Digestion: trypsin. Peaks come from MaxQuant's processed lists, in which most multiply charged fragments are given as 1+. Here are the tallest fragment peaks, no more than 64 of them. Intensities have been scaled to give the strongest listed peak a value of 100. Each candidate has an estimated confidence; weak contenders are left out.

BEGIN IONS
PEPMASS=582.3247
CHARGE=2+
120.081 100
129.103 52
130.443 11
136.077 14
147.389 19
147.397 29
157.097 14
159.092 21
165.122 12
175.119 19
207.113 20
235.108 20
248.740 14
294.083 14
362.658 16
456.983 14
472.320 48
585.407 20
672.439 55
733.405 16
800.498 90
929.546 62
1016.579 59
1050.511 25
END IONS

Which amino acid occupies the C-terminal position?
That is arginine (R).

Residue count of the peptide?
Number of residues: 10.

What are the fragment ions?
| m/z | ion |
|---|---|
| 120.081 | immonium F |
| 800.498 | y7 |
| 929.546 | y8 |
| 1016.579 | y9 |
| 672.439 | y6 |
| 472.320 | y4 |
| 585.407 | y5 |
| 235.108 | b2 |
| 207.113 | a2 |
| 175.119 | y1 |

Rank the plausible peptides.
FSEQSILALR (very strong, 99%)

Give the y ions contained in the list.
y1, y4, y5, y6, y7, y8 and y9.

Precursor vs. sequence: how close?
Referenced to the computed m/z of 582.3246, the error is +0.2 ppm.